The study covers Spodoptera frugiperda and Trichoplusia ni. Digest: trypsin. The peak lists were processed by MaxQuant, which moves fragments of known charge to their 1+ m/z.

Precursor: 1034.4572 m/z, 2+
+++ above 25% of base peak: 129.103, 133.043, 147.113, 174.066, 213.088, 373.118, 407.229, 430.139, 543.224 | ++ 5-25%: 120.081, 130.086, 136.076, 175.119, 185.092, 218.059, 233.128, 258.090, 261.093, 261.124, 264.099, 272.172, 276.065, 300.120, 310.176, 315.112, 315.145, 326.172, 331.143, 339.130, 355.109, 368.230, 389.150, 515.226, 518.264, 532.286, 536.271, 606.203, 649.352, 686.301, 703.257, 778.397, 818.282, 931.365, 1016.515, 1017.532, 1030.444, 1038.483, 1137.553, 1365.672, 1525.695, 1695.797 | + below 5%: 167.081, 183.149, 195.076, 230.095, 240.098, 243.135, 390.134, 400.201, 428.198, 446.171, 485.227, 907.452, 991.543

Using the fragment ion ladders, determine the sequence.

Since the precursor at m/z 1034.4572 has charge 2+, its neutral mass is 2066.900 Da.

Reading from the C-terminal end, the y series starts at water plus a proton (19.018):
y1 147.113: +128.095 = K
y2 310.176: +163.063 = Y
y3 407.229: +97.053 = P
y4 536.271: +129.042 = E
y5 649.352: +113.081 = L/I
y6 778.397: +129.045 = E
y8 1038.483: +260.086 = a gap that fits E + M (order open)
y9 1137.553: +99.070 = V
y11 1365.672: +228.119 = a gap that fits D + L/I, or E + V (order open)
y12 1525.695: +160.023 = C(+57.02)
y14 1695.797: +170.102 = a gap that fits A + V, or G + L/I (order open)
Step from the final y ion to the whole peptide (MH+): 372.11 = a gap, left open

b series (read from the N-terminus; start 1.007, a proton):
b2 213.088: +212.081 = a gap that fits D + P (order open)
b3 373.118: +160.030 = C(+57.02)
b4 430.139: +57.021 = G
b5 543.224: +113.085 = L/I
b6 703.257: +160.033 = C(+57.02)
b7 818.282: +115.025 = D
b8 931.365: +113.083 = L/I
b9 1030.444: +99.079 = V

These singly charged ions give only part of the sequence: {212.081}C[+57.0215]GLC[+57.0215]DLV{260.086}ELEPYK. Mass does not tell L from I, so L stands for either.

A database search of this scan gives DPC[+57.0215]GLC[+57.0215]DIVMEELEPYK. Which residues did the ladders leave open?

Gap 212.081 -> DP (212.080)
Gap 260.086 -> ME (260.083)
Calculated mass 2066.900 Da; observed 2066.900 Da.

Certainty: 99%
Ions assigned:
- 129.10: y1-H2O
- 130.09: y1-NH3
- 133.04: Imm-C(cam)
- 136.08: Imm-Y
- 147.11: y1
- 185.09: a2
- 195.08: b2-H2O
- 213.09: b2
- 218.06: int. C[+57.0215]G
- 230.10: int. PC[+57.0215]-CO
- 233.13: int. PY-CO
- 243.14: int. EL
- 258.09: int. PC[+57.0215]
- 261.09: int. ME
- 261.12: int. PY
- 276.07: int. C[+57.0215]D
- 310.18: y2
- 315.11: int. PC[+57.0215]G
- 331.14: int. C[+57.0215]GL
- 355.11: b3-H2O
- 373.12: b3
- 389.15: int. LC[+57.0215]D
- 390.13: int. MEE
- 407.23: y3
- 428.20: int. PC[+57.0215]GL
- 430.14: b4
- 446.17: int. GLC[+57.0215]D
- 515.23: a5
- 518.26: y4-H2O
- 536.27: y4
- 543.22: b5
- 649.35: y5
- 703.26: b6
- 778.40: y6
- 818.28: b7
- 931.37: b8
- 1030.44: b9
- 1038.48: y8
- 1137.55: y9
- 1365.67: y11
- 1525.70: y12
- 1695.80: y14